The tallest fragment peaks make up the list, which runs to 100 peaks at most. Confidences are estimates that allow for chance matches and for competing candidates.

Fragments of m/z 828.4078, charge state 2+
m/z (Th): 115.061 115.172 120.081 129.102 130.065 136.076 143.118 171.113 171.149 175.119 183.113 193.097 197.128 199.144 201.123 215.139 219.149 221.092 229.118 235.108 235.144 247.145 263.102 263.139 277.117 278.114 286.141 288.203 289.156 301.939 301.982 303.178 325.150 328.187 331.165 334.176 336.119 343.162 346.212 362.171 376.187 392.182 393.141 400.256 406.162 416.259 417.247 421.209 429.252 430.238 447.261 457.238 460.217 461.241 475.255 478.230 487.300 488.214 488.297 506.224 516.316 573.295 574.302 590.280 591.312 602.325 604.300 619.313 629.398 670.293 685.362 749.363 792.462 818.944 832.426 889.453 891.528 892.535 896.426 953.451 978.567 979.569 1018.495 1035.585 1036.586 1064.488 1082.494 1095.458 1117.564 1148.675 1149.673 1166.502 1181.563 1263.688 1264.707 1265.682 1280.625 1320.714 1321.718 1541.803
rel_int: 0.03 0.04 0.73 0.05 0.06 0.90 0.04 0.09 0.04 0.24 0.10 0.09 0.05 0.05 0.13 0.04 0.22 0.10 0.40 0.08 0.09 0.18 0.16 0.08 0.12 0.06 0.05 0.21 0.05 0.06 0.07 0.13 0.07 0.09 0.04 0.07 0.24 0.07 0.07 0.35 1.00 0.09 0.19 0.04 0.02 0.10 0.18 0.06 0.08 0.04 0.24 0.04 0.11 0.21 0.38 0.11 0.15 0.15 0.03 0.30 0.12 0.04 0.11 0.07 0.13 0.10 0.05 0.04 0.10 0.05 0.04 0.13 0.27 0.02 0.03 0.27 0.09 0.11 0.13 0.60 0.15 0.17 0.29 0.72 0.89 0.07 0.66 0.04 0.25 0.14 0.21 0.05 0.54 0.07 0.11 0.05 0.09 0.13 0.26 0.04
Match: IDFVVEGFM[+15.9949]DALQR
Confidence: 99%
PTMs: oxidation on M9
Formula: C74H114N18O23S
Calculated monoisotopic mass: 1654.8025 Da
Backbone bonds with an ion: 12 of 13
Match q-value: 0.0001
Precursor neutral mass: 1654.801 Da
Stretches of unproven order: I1-D2
Ions assigned: 175.119 -> y1+, 303.178 -> y2+, 416.259 -> y3+, 487.300 -> y4+, 602.325 -> y5+, 749.363 -> y6+, 896.426 -> y7+, 953.451 -> y8+, 1082.494 -> y9+, 1181.563 -> y10+, 1280.625 -> y11+, 229.118 -> b2+, 376.187 -> b3+, 475.255 -> b4+, 832.426 -> y7-CH4SO+, 1018.495 -> y9-CH4SO+, 1064.488 -> y9-H2O+, 1117.564 -> y10-CH4SO+, 685.362 -> b6-H2O+, 889.453 -> b8-H2O+, 201.123 -> a2+, 447.261 -> a4+, 286.141 -> internal VEG, 328.187 -> internal VVE, 346.212 -> internal FVV, 362.171 -> internal DFV, 461.241 -> internal DFVV, 120.081 -> imm F
Probable second peptide in the scan: LGYGDIGSVYLVELR (2+), giving 171.113 -> b2+, 288.203 -> y2+, 334.176 -> b3+, 417.247 -> y3+, 506.224 -> b5+, 516.316 -> y4+, 619.313 -> b6+, 629.398 -> y5+, 792.462 -> y6+, 891.528 -> y7+, 978.567 -> y8+, 1035.585 -> y9+, 1148.675 -> y10+, 1263.688 -> y11+, 1320.714 -> y12+

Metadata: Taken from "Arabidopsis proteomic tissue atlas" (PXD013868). The biological material was derived from Arabidopsis thaliana. The digest was prepared with trypsin. Mass spectrometer: Q Exactive HF. Fragmentation method: HCD.